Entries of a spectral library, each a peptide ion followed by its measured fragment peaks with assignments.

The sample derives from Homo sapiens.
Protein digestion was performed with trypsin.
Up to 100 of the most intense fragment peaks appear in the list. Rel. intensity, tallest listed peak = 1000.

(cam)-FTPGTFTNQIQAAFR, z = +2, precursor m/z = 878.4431
[225.157:24]
[229.676:20]
[260.137:23]
[261.122:118]
[278.149:109] a2
[293.522:25]
[306.144:146] b2
[318.179:104]
[322.191:50] y2
[334.126:36]
[340.158:36]
[362.170:30]
[367.169:21]
[389.262:41]
[393.218:39] y3
[393.232:26]
[403.200:24] b3
[409.196:20]
[431.233:96]
[464.065:22]
[464.255:46] y4
[470.257:67]
[481.200:20]
[486.235:33]
[498.296:27]
[501.274:21]
[502.275:42]
[506.273:21]
[514.255:70]
[532.271:38]
[536.215:20]
[543.251:24] b5-H2O
[557.295:32]
[572.312:41]
[583.344:59]
[584.430:20]
[585.292:39]
[592.318:129] y5
[598.818:22]
[617.360:20]
[619.298:23]
[622.323:23]
[631.318:65]
[631.339:53]
[640.330:38] y11-NH3^2
[645.360:101]
[656.281:21]
[661.310:22]
[661.326:22]
[669.313:21]
[669.443:28]
[672.844:21]
[696.436:59]
[704.886:26]
[705.408:48] y6
[707.862:20]
[709.341:23]
[716.871:65] y13-H2O^2
[717.371:73] y13-NH3^2
[718.375:101]
[725.876:1000] y13^2
[746.341:31]
[757.855:21]
[762.355:169]
[763.348:34]
[766.892:35]
[767.408:20] y14-H2O^2
[776.229:20]
[776.402:86] y14^2
[783.460:22]
[794.915:27]
[823.906:23]
[831.427:74]
[847.424:27]
[859.425:27]
[861.429:80]
[880.922:21]
[928.509:401]
[929.501:21]
[929.529:27]
[930.518:22]
[947.504:94] y8
[975.469:40]
[987.487:27]
[1048.553:65] y9
[1062.506:177]
[1086.478:24]
[1114.580:101]
[1164.565:36] b10
[1175.589:69]
[1195.621:76] y10
[1213.712:21]
[1227.663:72]
[1270.730:22]
[1297.678:24]
[1322.626:24]
[1342.686:68]
[1354.680:28]
[1418.674:47]
[1450.753:343] y13
Probability: 85%